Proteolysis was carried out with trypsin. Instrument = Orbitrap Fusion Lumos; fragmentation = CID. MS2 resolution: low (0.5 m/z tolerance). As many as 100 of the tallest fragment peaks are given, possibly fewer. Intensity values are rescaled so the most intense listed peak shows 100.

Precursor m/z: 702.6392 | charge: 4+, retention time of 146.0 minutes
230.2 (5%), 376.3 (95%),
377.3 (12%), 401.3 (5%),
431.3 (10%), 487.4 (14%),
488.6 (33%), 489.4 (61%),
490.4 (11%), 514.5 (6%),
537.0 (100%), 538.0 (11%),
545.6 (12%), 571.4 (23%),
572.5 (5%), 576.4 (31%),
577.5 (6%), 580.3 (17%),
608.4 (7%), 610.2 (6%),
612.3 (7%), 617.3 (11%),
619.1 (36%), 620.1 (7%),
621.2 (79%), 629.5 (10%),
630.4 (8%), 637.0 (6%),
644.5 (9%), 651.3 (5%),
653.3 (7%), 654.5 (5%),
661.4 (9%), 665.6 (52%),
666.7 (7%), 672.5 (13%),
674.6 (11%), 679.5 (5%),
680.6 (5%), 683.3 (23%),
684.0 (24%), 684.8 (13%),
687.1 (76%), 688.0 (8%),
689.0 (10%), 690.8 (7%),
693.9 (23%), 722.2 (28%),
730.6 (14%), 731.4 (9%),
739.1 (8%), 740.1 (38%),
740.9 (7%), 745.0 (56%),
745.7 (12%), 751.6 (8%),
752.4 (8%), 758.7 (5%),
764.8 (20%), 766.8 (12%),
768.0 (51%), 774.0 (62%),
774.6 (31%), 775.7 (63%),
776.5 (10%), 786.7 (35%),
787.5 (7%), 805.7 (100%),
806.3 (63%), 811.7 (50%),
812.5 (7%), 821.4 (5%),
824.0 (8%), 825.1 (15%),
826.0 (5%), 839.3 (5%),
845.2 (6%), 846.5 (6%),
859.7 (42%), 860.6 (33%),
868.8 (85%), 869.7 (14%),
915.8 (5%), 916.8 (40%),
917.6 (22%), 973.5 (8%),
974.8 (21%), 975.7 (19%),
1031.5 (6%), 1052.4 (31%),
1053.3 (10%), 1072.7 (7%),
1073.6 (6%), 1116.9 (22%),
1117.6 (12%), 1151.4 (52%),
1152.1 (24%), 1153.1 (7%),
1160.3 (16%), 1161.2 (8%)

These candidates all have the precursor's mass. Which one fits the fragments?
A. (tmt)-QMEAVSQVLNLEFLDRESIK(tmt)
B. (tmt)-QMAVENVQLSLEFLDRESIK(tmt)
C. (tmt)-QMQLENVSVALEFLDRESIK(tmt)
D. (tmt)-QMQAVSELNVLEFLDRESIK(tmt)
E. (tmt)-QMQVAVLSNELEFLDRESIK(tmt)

(C)

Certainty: very high, 99%
Identified fragments: y(1)+ = 376.3, y(13)++ = 868.8, y(11)++ = 775.7, y(18)+++ = 774.0, y(2)+ = 489.4, b(10)++ = 665.6, b(14)++ = 916.8, y(10)++ = 740.1, y(8)++ = 619.1, b(12)++ = 786.7, b(16)++ = 1052.4, y(3)+ = 576.4, b(11)++ = 722.2, b(17)++ = 1116.9, b(18)++ or y(18)++ = 1160.3, y(12)++ = 825.1, y(1)+ M+1 = 377.3, y(7)++ = 545.6, b(3)+ = 617.3, y(2)+ M+1 = 490.4, y(5)++ = 431.3, b(6)+ = 973.5, y(3)+ M+1 = 577.5